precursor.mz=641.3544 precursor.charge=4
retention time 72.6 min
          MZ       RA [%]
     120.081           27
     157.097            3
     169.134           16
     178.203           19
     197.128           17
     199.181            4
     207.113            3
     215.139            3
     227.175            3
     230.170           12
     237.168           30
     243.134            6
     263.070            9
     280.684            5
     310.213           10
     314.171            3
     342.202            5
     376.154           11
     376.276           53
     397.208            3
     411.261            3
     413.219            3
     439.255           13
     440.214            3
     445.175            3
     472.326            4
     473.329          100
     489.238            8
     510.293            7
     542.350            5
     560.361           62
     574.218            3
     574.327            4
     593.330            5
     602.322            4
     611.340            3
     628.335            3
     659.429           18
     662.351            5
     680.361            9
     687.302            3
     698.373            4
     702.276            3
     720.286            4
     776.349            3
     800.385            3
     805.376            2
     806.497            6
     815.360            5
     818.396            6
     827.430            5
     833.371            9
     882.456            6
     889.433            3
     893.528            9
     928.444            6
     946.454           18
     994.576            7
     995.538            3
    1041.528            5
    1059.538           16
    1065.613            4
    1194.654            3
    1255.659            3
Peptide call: LIDM[Oxidation]LSEAGLPVIEATSFVSPK[TMT6plex], 99%
Molecular formula: C113[13C]4H193N24[15N]O36S; Calculated monoisotopic mass: 2561.3865 Da; Backbone bonds with an ion: 18 of 21; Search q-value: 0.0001; From protein: Hydroxymethylglutaryl-CoA lyase, mitochondrial (Hmgcl, P38060); Organism: Mus musculus; Precursor neutral mass: 2561.388 Da
Fragment matches: imm(F) 120.081; int PV-CO 169.134; int PV 197.128; a2 199.181; int IE-CO 215.139; b2 227.175; intact tag 230.170; y2^2 237.168; int IE 243.134; int DM[Oxidation] 263.070; y3^2 280.684; int LPV 310.213; int IEA 314.171; b3 342.202; int IDM[Oxidation] 376.154; y1 376.276; int PVIE 439.255; y2 473.329; b4 489.238; int PVIEA 510.293; y3-H2O 542.350; y3 560.361; a5 574.327; b5 602.322; int PVIEAT 611.340; y4 659.429; b7-H2O 800.385; y5 806.497; b7 818.396; b9-CH4SO 882.456; b8 889.433; y6 893.528; b9-H2O 928.444; b9 946.454; y7 994.576; b10-CH4SO 995.538; b10-H2O 1041.528; b10 1059.538; y8 1065.613; y9 1194.654; b12 1255.659

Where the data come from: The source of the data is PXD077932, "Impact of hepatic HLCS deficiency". Source organism: Mus musculus. Sample details: run type: fraction series; material: liver; genotype: Hlcs floxed; time: 24 h fasted; tmt mix: eGFP-injected control and iCre-injected Hlcs liver knockout; fraction: 7. Proteins were subjected to digestion with trypsin. Spectra were recorded on Orbitrap Fusion Lumos using HCD fragmentation.